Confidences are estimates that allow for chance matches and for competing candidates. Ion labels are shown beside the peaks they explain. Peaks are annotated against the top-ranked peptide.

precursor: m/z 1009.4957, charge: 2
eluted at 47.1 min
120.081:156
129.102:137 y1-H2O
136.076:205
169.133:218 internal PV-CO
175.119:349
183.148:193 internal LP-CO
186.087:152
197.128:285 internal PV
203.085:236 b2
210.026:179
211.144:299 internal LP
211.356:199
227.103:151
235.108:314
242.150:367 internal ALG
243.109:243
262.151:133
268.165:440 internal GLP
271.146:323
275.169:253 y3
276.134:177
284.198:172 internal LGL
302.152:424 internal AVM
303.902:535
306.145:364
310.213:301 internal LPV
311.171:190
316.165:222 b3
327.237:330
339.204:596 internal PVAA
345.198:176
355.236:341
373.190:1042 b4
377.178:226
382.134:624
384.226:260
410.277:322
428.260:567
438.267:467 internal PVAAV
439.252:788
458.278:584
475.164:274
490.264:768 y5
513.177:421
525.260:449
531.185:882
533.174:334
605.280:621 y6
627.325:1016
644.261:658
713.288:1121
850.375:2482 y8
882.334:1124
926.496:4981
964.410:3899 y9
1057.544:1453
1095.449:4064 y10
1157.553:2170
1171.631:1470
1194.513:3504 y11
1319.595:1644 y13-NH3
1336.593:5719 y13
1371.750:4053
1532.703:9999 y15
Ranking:
* MALGLPVAAVMNC(+71.04)ADNTGAK, probability 75%
* something unlisted, probability 25%

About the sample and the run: The sample analysed here came from Polytomella sp. SAG 198.80. Conditions of this sample: strain: SAG 198.80; material: cells; medium: HBP medium with butyrate (1 gC/L); time: exponential growth phase. Protein cleavage by trypsin. The data come from Q Exactive HF.